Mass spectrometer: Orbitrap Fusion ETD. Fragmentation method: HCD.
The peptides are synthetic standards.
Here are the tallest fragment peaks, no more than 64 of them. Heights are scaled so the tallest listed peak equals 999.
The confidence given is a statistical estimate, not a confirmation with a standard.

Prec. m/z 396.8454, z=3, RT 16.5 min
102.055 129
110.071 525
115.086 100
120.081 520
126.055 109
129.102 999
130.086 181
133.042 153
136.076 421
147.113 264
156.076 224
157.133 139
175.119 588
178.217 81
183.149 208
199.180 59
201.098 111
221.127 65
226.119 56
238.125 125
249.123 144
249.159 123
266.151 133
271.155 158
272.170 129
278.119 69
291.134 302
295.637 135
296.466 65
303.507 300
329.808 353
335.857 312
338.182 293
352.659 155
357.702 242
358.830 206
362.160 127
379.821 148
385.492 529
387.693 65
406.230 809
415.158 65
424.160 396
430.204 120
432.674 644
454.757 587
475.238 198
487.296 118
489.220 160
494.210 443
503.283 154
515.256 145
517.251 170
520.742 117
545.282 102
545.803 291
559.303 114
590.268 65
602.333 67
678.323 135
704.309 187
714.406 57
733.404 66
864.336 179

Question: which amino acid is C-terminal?
Arginine [R].

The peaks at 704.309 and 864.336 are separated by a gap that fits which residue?
That is a gap of 160.027, so it matches cysteine (C) with carbamidomethylation (residue mass 160.031).

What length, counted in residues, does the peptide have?
9 residues.

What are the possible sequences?
NPIC[Carbamidomethyl]NDHYR (confidence 99%)

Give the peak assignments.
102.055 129 [none]
110.071 525 [immonium H]
115.086 100 [none]
120.081 520 [none]
126.055 109 [none]
129.102 999 [none]
130.086 181 [none]
133.042 153 [immonium C(cam)]
136.076 421 [immonium Y]
147.113 264 [none]
156.076 224 [none]
157.133 139 [none]
175.119 588 [y1]
178.217 81 [none]
183.149 208 [none]
199.180 59 [none]
201.098 111 [none]
221.127 65 [none]
226.119 56 [none]
238.125 125 [y3++]
249.123 144 [none]
249.159 123 [none]
266.151 133 [none]
271.155 158 [none]
272.170 129 [none]
278.119 69 [none]
291.134 302 [none]
295.637 135 [y4++]
296.466 65 [none]
303.507 300 [none]
329.808 353 [none]
335.857 312 [none]
338.182 293 [y2]
352.659 155 [y5++]
357.702 242 [none]
358.830 206 [y8+++]
362.160 127 [none]
379.821 148 [none]
385.492 529 [none]
387.693 65 [none]
406.230 809 [none]
415.158 65 [none]
424.160 396 [y6-NH3++]
430.204 120 [none]
432.674 644 [y6++]
454.757 587 [none]
475.238 198 [y3]
487.296 118 [none]
489.220 160 [y7++]
494.210 443 [none]
503.283 154 [none]
515.256 145 [none]
517.251 170 [none]
520.742 117 [none]
545.282 102 [none]
545.803 291 [none]
559.303 114 [none]
590.268 65 [y4]
602.333 67 [none]
678.323 135 [none]
704.309 187 [y5]
714.406 57 [none]
733.404 66 [none]
864.336 179 [y6]